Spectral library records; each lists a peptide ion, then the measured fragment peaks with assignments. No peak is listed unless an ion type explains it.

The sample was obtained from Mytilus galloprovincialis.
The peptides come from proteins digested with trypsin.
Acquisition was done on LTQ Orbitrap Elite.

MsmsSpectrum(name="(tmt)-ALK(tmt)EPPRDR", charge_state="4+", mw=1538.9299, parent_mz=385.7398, ms2={102.055: (1767, "Imm-E"), 158.092: (446, "y1-NH3"), 175.119: (6450, "y1"), 230.170: (7160, "tag ion"), 272.136: (518, "y2-H2O"), 273.120: (786, "y2-NH3"), 273.212: (1144, "a1"), 290.146: (1946, "y2"), 301.207: (6543, "b1"), 320.680: (994, "y5^2"), 369.188: (1000, "int PRD"), 414.292: (2828, "b2"), 429.221: (1062, "y3-NH3"), 450.802: (627, "b4^2"), 466.240: (1552, "int PPRD"), 525.290: (757, "y4-H2O"), 526.273: (10000, "y4-NH3"), 543.300: (1700, "y4"), 600.394: (553, "int LK(tmt)E"), 622.343: (941, "y5-H2O"), 623.326: (7293, "y5-NH3"), 640.352: (2968, "y5"), 752.370: (1286, "y6-NH3")})
Match probability: 0.99

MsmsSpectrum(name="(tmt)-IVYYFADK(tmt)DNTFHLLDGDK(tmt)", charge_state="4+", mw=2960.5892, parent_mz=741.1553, ms2={110.071: (10000, "Imm-H"), 120.081: (3779, "Imm-F"), 136.076: (1678, "Imm-Y"), 230.170: (4299, "tag ion"), 315.259: (1249, "a1"), 343.253: (1774, "b1"), 376.275: (2209, "y1"), 442.325: (704, "b2"), 548.323: (2649, "y3"), 605.385: (2450, "b3"), 663.351: (1985, "y4"), 768.449: (4348, "b4"), 776.437: (4436, "y5"), 889.518: (4622, "y6"), 1101.577: (2375, "b7")})
Match probability: 0.99